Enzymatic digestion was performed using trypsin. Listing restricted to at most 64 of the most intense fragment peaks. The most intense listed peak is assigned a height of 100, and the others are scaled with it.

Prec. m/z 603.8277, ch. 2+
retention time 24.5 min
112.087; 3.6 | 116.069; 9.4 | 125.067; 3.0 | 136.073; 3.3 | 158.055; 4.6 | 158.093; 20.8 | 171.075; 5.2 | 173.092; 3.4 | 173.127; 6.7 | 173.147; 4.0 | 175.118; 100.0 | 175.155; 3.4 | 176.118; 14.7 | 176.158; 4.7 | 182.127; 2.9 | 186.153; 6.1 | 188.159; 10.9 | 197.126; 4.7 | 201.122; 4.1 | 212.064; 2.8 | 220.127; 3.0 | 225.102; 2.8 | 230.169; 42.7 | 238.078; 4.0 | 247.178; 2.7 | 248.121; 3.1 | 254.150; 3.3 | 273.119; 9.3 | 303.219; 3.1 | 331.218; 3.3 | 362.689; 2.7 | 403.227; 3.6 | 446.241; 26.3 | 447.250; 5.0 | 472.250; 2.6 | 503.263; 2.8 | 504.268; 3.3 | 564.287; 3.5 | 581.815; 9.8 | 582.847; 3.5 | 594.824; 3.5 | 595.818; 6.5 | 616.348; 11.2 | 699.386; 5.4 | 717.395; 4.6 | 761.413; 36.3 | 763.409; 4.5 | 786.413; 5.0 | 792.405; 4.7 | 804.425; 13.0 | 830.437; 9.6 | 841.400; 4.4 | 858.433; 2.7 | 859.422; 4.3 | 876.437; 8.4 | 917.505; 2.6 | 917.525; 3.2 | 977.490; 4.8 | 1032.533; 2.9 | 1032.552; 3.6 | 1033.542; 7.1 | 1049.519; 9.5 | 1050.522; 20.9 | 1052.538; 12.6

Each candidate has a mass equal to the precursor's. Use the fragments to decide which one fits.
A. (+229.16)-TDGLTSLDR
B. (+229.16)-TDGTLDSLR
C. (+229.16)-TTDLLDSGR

Option A: (+229.16)-TDGLTSLDR. Matching the b and y ions to the spectrum gives 12 for A, 8 for B and 4 for C.

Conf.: 0.99
Fragment ions:
y1	175.118
y3	403.227
y7	761.413
y8	876.437
b1	331.218
b2	446.241
b3	503.263
b4	616.348
b5	717.395
b6	804.425
b7	917.505
b8	1032.533
y1-NH3	158.093
y2-NH3	273.119
y4-H2O	472.250
y8-H2O	858.433
b5-H2O	699.386
b6-H2O	786.413
a1	303.219
parent-H2O++	594.824
internal SL-CO	173.127
internal SL	201.122
imm(R-NH3)	112.087
whole tag	230.169